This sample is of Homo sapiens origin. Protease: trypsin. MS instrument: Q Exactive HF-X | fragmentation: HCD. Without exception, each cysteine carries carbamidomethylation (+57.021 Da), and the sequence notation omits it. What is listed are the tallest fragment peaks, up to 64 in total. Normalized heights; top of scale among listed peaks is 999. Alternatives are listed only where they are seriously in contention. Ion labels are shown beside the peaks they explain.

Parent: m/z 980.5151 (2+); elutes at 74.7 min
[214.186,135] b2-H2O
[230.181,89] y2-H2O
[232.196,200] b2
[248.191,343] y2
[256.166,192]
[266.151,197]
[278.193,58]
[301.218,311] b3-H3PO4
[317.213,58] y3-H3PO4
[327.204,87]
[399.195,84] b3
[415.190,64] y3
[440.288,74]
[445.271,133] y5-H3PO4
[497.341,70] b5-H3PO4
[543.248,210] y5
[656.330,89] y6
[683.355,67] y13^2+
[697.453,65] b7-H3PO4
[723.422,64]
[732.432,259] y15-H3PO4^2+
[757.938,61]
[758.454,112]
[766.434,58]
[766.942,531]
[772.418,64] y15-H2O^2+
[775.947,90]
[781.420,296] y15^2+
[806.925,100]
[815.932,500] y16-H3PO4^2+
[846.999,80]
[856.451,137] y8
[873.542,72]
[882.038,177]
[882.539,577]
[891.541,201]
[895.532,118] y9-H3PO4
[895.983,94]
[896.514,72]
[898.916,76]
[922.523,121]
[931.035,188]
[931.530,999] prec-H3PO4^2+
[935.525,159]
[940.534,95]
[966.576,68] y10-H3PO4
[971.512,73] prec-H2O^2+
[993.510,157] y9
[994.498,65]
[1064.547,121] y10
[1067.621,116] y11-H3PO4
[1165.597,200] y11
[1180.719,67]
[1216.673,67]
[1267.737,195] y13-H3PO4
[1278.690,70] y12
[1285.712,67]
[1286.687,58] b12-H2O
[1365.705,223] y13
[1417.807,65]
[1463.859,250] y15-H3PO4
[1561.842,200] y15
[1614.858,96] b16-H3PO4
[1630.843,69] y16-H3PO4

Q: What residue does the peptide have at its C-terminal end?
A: Lysine, i.e. K.

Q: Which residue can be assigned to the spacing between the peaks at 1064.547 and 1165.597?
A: Delta = 101.050; match: threonine (T) (residue mass 101.048).

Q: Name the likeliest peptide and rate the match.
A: VK[Label:2H(4)]S[Phospho]PVSLTAHSLIGAS[Phospho]PK[Label:2H(4)] 99%

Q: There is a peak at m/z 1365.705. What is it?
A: Assignment for m/z 1365.705: y13, i.e. the last 13 residues (SLTAHSLIGASPK), charge 1+.

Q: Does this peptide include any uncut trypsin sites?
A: It has none.

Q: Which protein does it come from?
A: Retinoblastoma-like protein 1 (RBL1, P28749), residues 747 to 764.

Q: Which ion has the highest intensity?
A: The ion observed at m/z 931.530 is prec-H3PO4^2+. It represents the whole peptide after loss of phosphoric acid.